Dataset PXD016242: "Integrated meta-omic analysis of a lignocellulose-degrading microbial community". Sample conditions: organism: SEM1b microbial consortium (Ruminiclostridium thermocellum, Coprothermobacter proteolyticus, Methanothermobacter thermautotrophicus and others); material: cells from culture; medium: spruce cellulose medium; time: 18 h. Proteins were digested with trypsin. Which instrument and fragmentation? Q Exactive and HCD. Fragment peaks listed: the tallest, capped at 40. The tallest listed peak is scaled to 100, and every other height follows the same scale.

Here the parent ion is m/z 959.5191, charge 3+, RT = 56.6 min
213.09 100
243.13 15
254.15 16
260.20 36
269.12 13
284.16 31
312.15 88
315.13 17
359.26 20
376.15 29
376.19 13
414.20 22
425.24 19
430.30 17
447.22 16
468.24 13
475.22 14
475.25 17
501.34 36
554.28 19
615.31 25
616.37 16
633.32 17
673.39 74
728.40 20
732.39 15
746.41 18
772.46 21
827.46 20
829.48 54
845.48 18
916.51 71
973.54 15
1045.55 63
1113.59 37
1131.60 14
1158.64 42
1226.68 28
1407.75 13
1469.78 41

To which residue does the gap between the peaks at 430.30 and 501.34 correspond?
The difference is 71.04, which corresponds to alanine (A), residue mass 71.04.

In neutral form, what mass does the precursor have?
The calculation (m/z − 1.00728) × 3 returns 2875.535 Da.

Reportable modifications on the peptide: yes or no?
Negative.

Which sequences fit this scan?
- IGTVDFLVQGTIYPDVIESGVGDAAVIK (prob. 0.99)

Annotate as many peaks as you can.
int. PD = 213.09 | int. IE = 243.13 | b3-18 = 254.15 | y2 = 260.20 | int. PDV = 312.15 | int. GDAA = 315.13 | y3 = 359.26 | int. YPD = 376.15 | int. DFL = 376.19 | int. PDVI = 425.24 | y4 = 430.30 | b5-18 = 468.24 | int. YPDV = 475.22 | int. VDFL = 475.25 | y5 = 501.34 | int. PDVIE = 554.28 | b6-18 = 615.31 | y6 = 616.37 | b6 = 633.32 | y7 = 673.39 | b7-18 = 728.40 | b7 = 746.41 | y8 = 772.46 | b8-18 = 827.46 | y9 = 829.48 | b8 = 845.48 | y10 = 916.51 | b9 = 973.54 | y11 = 1045.55 | b11-18 = 1113.59 | b11 = 1131.60 | y12 = 1158.64 | b12-18 = 1226.68 | b13 = 1407.75 | y15 = 1469.78

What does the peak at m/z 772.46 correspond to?
m/z 772.46 corresponds to y8, i.e. the last 8 residues (VGDAAVIK), charge 1+.